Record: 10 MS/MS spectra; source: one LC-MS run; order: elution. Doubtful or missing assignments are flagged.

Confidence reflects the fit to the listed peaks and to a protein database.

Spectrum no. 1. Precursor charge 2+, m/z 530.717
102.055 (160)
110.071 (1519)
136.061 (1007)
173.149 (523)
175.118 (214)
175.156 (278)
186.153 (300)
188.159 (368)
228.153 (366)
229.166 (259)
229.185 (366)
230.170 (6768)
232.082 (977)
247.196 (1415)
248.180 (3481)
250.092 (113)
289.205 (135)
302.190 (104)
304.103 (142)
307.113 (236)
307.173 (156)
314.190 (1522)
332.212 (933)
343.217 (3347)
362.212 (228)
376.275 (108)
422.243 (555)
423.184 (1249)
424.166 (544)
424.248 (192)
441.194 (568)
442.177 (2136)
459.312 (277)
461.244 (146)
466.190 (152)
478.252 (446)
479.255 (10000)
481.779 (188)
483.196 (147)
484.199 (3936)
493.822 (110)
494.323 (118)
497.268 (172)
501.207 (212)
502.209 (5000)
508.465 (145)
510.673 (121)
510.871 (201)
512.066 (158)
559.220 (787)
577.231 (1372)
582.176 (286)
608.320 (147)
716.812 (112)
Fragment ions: nothing assigned
Proposed peptide: unassigned
Neutral mass: 1059.419 Da

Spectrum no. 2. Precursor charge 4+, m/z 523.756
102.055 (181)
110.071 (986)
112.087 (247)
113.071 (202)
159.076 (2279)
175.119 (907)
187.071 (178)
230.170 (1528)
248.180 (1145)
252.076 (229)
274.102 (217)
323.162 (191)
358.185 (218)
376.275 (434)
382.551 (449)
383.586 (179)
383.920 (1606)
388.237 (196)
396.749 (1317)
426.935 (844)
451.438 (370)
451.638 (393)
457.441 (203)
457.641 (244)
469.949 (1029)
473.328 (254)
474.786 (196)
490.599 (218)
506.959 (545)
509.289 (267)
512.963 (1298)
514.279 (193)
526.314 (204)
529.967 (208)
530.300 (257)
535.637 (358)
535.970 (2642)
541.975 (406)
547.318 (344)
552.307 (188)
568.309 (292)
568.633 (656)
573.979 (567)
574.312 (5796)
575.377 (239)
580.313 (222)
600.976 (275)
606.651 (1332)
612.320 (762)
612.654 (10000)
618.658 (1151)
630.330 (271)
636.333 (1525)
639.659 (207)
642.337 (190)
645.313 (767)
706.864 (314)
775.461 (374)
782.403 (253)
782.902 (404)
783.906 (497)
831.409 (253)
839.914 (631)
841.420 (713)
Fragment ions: nothing assigned
Proposed peptide: no confident match
Neutral mass: 2090.995 Da

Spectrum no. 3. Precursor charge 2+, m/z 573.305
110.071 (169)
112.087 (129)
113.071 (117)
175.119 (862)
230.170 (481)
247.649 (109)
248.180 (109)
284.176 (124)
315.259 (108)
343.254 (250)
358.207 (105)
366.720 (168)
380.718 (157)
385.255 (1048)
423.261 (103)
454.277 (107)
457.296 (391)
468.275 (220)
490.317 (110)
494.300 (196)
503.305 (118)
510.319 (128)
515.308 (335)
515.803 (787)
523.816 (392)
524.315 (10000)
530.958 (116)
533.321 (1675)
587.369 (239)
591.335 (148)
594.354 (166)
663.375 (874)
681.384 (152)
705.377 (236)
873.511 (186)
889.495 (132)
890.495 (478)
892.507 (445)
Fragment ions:
110.071  immonium H
112.087  immonium R-NH3
175.119  y1
230.170  tag ion
315.259  a1
343.254  b1
380.718  b5-H3PO4 2+
385.255  y3
454.277  y4-H3PO4
457.296  b2
524.315  p-H3PO4 2+
591.335  y5-H3PO4
594.354  b3
663.375  b4-H3PO4
705.377  y6-H3PO4
873.511  b6-H3PO4
Proposed peptide: [+229.1629]-LNHS[+79.9663]PLR
Est. probability: 80%
Other contenders: something else [20%]
Neutral mass: 1144.595 Da

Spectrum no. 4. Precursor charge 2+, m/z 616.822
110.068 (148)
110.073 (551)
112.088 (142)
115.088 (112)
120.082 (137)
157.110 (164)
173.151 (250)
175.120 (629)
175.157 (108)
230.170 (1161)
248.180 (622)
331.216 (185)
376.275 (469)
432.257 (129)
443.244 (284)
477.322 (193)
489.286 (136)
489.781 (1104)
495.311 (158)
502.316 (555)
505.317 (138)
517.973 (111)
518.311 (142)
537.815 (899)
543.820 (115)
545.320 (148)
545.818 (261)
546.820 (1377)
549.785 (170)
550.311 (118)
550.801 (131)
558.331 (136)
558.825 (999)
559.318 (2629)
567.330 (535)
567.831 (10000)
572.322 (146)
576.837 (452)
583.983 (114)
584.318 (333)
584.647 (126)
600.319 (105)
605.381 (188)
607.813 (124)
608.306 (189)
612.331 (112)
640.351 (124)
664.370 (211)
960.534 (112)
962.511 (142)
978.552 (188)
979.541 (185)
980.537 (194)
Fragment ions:
112.088  immonium R-NH3
120.082  immonium F
157.110  y1-H2O
175.120  y1
230.170  tag ion
331.216  b1
432.257  y4
567.831  p-H3PO4 2+
607.813  p-H2O 2+
608.306  p-NH3 2+
960.534  b7-H3PO4
Proposed peptide: [+229.1629]-TFS[+79.9663]RGSLR
Est. probability: 20%
Other contenders: [+229.1629]-TES[+79.9663]AGTK[+229.1629] isolated at M+1 [5%]; something else [75%]
More than one peptide fits the precursor and some of the fragments.
Neutral mass: 1231.629 Da

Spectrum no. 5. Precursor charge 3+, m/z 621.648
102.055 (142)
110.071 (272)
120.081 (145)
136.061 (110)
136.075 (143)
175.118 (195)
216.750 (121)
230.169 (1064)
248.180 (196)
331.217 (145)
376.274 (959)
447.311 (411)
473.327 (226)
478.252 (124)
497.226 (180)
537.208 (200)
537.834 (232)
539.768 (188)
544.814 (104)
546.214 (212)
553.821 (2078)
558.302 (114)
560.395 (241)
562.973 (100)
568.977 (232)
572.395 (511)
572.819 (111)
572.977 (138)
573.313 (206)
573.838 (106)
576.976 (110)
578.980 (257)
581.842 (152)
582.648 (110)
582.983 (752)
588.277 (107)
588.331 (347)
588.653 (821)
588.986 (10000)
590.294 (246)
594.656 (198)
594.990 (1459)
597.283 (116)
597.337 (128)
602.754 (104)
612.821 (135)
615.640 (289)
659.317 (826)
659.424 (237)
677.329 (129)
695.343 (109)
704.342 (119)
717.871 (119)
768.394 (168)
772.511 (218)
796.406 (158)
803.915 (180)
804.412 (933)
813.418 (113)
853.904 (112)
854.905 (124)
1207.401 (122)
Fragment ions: nothing assigned
Proposed peptide: unknown
Neutral mass: 1861.922 Da

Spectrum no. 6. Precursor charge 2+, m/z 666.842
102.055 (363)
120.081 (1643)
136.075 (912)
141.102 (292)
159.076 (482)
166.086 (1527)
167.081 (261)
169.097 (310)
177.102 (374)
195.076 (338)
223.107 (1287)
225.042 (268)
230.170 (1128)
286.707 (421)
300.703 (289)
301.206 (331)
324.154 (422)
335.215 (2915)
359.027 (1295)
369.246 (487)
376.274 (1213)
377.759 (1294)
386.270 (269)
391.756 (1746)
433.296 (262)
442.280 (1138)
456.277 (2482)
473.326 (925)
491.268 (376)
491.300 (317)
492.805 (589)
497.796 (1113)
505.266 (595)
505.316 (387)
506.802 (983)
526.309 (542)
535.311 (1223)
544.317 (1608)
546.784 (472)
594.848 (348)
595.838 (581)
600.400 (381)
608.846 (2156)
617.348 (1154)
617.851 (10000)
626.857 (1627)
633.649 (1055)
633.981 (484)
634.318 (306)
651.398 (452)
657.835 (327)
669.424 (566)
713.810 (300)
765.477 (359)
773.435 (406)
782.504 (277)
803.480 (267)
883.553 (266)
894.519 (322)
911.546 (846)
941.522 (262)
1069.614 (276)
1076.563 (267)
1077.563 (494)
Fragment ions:
102.055  immonium E
120.081  immonium F
159.076  internal TG
166.086  y1
223.107  y2
230.170  tag ion
324.154  y3
335.215  b4-H3PO4 2+
386.270  b1
391.756  b5-H3PO4 2+
456.277  b6-H3PO4 2+
505.266  b6 2+
506.802  b7-H3PO4 2+
535.311  b8-H3PO4 2+
546.784  b7-H2O 2+
600.400  b3
617.851  p-H3PO4 2+
657.835  p-H2O 2+
669.424  b4-H3PO4
782.504  b5-H3PO4
911.546  b6-H3PO4
1069.614  b8-H3PO4
Proposed peptide: [+229.1629]-RTLS[+79.9663]IETGF
Est. probability: 98%
Molecular formula: C53[13C]4H95N13[15N]O20P
Matched intensity: 53%
Neutral mass: 1331.669 Da

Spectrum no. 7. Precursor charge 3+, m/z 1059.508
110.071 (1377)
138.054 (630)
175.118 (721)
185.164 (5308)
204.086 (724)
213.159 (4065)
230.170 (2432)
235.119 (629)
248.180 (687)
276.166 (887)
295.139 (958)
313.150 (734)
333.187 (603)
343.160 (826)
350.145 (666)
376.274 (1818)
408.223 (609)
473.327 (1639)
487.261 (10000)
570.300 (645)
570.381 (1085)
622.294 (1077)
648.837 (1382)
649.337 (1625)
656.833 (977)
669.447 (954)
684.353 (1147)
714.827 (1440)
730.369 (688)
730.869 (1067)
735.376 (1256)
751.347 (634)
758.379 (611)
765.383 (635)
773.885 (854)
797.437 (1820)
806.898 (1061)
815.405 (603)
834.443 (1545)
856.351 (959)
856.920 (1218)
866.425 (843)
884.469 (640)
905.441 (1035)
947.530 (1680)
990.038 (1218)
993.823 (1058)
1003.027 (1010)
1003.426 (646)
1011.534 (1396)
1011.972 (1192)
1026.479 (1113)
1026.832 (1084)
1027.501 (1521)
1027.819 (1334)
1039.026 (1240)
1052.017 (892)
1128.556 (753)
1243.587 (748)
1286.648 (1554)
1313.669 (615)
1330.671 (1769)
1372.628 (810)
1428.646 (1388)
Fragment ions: nothing assigned
Proposed peptide: no reliable match
Neutral mass: 3175.502 Da

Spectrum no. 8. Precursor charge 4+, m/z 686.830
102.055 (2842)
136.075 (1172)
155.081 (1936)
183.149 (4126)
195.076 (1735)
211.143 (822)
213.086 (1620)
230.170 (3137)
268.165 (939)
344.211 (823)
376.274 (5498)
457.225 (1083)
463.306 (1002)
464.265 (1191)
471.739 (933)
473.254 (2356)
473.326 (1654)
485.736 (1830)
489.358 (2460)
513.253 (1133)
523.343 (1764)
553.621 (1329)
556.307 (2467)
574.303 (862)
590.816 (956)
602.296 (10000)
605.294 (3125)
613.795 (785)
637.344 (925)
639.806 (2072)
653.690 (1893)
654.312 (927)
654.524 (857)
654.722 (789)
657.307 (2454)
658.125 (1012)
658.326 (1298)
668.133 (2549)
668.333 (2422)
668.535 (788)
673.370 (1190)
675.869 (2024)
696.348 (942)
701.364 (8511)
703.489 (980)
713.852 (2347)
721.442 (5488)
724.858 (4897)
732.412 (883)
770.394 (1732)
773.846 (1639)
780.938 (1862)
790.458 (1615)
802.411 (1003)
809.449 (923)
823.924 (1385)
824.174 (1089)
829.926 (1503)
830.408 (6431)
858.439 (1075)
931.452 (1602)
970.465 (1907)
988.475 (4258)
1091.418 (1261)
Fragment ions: nothing assigned
Proposed peptide: unassigned
Neutral mass: 2743.291 Da

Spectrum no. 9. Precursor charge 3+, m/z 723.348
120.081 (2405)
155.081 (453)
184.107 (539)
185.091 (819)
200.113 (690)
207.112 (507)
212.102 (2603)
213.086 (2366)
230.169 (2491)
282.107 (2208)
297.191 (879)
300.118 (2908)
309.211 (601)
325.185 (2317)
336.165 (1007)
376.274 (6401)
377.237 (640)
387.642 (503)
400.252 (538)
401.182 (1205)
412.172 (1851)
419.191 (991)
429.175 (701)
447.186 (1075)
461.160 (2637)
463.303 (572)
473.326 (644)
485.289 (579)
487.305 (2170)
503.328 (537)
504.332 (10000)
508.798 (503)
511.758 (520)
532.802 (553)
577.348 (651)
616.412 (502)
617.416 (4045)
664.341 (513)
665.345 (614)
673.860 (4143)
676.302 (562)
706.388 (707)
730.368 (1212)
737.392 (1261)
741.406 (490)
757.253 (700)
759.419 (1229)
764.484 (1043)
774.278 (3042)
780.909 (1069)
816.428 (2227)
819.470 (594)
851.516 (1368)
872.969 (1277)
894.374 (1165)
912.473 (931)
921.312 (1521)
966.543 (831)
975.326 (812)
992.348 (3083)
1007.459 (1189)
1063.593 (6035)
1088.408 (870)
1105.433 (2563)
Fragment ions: nothing assigned
Proposed peptide: no confident match
Neutral mass: 2167.022 Da

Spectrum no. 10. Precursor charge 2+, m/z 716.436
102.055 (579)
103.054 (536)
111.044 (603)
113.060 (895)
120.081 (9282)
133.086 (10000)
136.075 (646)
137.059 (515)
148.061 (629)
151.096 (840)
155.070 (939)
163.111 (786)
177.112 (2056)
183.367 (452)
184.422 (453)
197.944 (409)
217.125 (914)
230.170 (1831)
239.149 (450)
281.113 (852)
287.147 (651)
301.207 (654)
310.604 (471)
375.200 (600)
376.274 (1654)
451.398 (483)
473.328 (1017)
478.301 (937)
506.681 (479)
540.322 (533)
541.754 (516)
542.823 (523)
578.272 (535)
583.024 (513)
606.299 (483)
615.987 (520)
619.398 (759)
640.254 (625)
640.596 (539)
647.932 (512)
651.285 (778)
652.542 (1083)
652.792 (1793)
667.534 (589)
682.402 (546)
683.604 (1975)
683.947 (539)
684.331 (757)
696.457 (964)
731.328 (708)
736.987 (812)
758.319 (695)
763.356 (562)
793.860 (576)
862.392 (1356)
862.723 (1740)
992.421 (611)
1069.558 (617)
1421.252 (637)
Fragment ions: nothing assigned
Proposed peptide: unidentified
Neutral mass: 1430.857 Da

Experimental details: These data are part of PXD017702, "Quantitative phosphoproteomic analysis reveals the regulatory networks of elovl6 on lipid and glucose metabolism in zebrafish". The sample was obtained from Danio rerio. Experimental condition: material: liver; extract: IMAC phosphopeptide enrichment; tmt mix: wild type and elovl6 knockout livers. Protease for the digest: trypsin. How were the spectra acquired? On Q Exactive Plus, using HCD.